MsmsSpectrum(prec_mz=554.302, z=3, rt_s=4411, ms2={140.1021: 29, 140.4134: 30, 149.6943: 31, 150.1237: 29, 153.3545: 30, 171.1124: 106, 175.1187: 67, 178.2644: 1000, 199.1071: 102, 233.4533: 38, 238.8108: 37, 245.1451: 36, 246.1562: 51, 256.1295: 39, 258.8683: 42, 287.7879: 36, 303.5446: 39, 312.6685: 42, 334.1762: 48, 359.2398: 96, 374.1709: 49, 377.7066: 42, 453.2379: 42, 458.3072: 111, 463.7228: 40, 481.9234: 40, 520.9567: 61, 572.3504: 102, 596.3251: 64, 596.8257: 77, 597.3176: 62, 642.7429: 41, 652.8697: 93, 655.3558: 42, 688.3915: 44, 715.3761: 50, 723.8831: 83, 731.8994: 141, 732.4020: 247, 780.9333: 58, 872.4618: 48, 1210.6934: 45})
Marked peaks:
175.1187,y1 +R
246.1562,y2 +A
359.2398,y3 +L
458.3072,y4 +V
572.3504,y5 +N
596.3251,y11++
652.8697,y12++ +L
688.3915,y13++ +A
731.8994,y14++ +S
199.1071,b2 +TP
171.1124,a2
256.1295,internal PSA
596.8257,y11++ 13C
732.4020,y14++ 13C
Leading candidate: TPSALAILDNANVLAR with a sodium ion in place of a proton (+21.982 Da); the site is not settled, probability 90%
From protein: Fructose-bisphosphate aldolase (ALDOC, A0A096P398)
Residues: 158-173

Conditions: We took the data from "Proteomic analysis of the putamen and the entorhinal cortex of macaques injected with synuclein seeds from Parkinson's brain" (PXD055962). Putamen and entorhinal cortex patches lysed in RIPA; 5 µg protein short SDS-PAGE, in-gel trypsin digestion, peptide extraction; label-free LC-MS/MS on Orbitrap Fusion Lumos. Experimental condition: organism: Papio (baboon). Cleaved with trypsin. Instrument: Orbitrap Fusion Lumos; fragmentation: HCD.